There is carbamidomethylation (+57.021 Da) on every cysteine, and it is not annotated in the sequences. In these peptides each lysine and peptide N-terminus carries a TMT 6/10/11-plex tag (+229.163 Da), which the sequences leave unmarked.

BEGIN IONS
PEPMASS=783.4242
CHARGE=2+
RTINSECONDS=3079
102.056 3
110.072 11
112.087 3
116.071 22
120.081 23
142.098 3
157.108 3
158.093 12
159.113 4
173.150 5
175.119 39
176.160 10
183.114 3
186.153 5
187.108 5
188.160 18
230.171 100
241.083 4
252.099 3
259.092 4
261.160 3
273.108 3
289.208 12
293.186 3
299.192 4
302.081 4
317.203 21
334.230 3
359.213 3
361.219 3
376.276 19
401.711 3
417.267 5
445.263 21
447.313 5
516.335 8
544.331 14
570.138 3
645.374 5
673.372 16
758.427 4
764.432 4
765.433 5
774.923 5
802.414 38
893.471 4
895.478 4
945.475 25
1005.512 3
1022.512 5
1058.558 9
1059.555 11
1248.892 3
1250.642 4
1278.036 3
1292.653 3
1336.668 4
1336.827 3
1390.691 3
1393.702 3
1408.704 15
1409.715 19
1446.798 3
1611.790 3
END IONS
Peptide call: SQVEEE(me)LFSVR, good
Modified residues: methylation on E6; Formula: C66[13C]4H113N16[15N]O23; Precursor error: +2.5 ppm; Intensity explained: 66%; Bond coverage: 10 of 10; Protein's organism: Mus musculus; Precursor neutral mass: 1564.834 Da
Fragment annotation: y1 at 175.12 | y3 at 361.22 | y6 at 764.43 | y7 at 893.47 | y8 at 1022.51 | b1 at 317.20 | b2 at 445.26 | b3 at 544.33 | b4 at 673.37 | b5 at 802.41 | b6 at 945.48 | b7 at 1058.56 | b9 at 1292.65 | y1-H2O at 157.11 | y1-NH3 at 158.09 | a1 at 289.21 | a2 at 417.27 | a3 at 516.34 | a4 at 645.37 | SV-CO internal at 159.11 | SV internal at 187.11 | EE-H2O internal at 241.08 | EE internal at 259.09 | LF internal at 261.16 | EE(me) internal at 273.11 | imm E at 102.06 | imm R-NH3 at 112.09 | imm F at 120.08 | tag ion at 230.17 | b7 isotope at 1059.56

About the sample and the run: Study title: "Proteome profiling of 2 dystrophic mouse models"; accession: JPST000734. Organism of origin: Mus musculus. The sample: strain: C57BL/6 background; material: tibialis anterior muscle; health: mixed: healthy and Duchenne muscular dystrophy models; time: 80 weeks of age; multiplexed genotypes: wild type, mdx, mdx52 (3 mice each); fraction: IEF fraction 51. Protease for the digest: trypsin. Spectra were acquired by HCD fragmentation; the instrument was Q Exactive.